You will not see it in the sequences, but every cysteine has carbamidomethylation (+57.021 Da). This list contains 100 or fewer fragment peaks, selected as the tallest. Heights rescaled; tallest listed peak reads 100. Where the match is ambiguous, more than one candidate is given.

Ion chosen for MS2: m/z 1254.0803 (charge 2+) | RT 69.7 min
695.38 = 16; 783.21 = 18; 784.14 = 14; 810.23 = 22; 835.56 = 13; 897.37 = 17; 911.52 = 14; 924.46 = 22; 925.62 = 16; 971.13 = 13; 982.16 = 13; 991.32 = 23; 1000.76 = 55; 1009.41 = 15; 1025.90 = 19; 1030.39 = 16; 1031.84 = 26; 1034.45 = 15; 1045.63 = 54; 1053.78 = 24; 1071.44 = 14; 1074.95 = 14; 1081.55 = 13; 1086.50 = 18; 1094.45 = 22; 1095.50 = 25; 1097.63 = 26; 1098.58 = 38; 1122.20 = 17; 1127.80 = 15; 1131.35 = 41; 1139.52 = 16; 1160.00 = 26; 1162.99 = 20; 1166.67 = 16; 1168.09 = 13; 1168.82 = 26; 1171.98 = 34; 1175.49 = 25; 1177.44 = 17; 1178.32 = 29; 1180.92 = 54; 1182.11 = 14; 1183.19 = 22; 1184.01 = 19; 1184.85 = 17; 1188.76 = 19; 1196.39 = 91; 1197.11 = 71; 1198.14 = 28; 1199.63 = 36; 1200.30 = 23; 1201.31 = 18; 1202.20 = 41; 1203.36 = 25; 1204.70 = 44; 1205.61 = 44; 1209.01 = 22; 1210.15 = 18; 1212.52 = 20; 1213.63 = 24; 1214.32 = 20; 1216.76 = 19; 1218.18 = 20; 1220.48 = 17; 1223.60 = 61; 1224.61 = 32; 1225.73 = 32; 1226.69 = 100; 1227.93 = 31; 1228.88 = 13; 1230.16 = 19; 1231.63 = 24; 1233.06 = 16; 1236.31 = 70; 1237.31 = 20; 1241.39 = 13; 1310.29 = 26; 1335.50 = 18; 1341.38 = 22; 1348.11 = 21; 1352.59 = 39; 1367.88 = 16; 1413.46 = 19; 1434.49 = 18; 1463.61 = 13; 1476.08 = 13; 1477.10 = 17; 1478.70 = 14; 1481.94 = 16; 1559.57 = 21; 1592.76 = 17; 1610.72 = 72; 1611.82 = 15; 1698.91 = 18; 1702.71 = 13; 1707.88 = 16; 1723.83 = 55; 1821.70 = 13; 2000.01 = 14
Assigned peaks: 695.38 y_6, 810.23 y_7, 924.46 y_8, 1094.45 y_10, 1223.60 y_11, 1352.59 y_12, 1610.72 y_14, 1723.83 y_15, 2000.01 y_17, 1000.76 y_17++, 1086.50 y_19++, 1168.09 y_20++, 1196.39 y_21++, 897.37 b_8, 1413.46 b_12, 1180.92 b_21++, 1592.76 y_14-H2O, 1009.41 b_9-NH3, 925.62 y_8 isotope, 1224.61 y_11 isotope, 1611.82 y_14 isotope
Possible peptides:
1. N[Deamidated]GYGDYLIEEEEGLNDHNVVVK | 85%
Modified residues: deamidation on N1
Elemental formula: C109H163N27O41
Calculated monoisotopic mass: 2506.1500 Da
Error: -1.6 ppm
Bonds covered: 13 of 21
Neutral mass: 2506.146 Da

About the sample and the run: Proteolysis: trypsin. The fragments were produced by CID. Low-resolution MS/MS; allow 0.5 m/z on fragment masses.